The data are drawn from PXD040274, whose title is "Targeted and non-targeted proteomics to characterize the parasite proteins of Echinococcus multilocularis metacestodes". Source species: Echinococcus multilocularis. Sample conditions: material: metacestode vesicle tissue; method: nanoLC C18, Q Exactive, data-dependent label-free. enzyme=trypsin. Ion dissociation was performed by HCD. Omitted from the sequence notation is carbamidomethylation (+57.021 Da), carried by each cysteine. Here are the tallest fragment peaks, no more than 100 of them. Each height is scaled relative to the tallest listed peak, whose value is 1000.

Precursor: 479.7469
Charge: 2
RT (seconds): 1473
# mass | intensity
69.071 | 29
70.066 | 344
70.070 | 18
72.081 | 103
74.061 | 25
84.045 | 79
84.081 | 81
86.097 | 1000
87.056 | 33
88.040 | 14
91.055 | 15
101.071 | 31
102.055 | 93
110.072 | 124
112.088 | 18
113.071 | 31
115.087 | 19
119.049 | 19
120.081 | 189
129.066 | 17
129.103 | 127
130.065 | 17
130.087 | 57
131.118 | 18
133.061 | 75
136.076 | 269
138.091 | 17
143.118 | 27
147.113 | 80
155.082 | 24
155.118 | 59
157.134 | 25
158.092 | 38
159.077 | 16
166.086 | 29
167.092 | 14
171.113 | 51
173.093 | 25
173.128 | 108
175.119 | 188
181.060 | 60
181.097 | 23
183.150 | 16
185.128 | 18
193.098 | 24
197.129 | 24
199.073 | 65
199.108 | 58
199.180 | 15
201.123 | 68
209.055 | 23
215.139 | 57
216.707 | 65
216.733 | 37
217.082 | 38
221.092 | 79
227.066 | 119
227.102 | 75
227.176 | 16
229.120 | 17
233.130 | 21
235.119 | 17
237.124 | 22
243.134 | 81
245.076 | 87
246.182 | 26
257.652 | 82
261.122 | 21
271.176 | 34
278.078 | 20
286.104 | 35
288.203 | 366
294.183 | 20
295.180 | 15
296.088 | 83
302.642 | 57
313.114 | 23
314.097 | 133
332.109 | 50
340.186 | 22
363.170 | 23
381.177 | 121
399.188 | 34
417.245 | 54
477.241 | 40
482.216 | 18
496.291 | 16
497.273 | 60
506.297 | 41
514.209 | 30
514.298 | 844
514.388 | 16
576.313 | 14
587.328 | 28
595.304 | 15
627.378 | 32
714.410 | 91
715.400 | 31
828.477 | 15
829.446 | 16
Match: EDSIPELR
Chance of being right: 99%
Close rivals: nothing close
Mods: none; Molecular formula: C40H67N11O16; Theoretical neutral mass: 957.4767 Da; Precursor error: +2.6 ppm; Explained intensity: 59%
Peaks accounted for: 175.119 (y1); 288.203 (y2); 417.245 (y3); 514.298 (y4); 257.652 (y4++); 627.378 (y5); 714.410 (y6); 829.446 (y7); 245.076 (b2); 332.109 (b3); 158.092 (y1-NH3); 271.176 (y2-NH3); 496.291 (y4-H2O); 497.273 (y4-NH3); 227.066 (b2-H2O); 314.097 (b3-H2O); 102.055 (a1); 217.082 (a2); 173.128 (int SI-CO); 199.108 (int PE-CO); 201.123 (int SI); 215.139 (int EL-CO); 227.102 (int PE); 243.134 (int EL); 340.186 (int IPE); 70.066 (immonium P); 84.045 (immonium E-H2O); 86.097 (immonium L/I); 88.040 (immonium D); 112.088 (immonium R-NH3)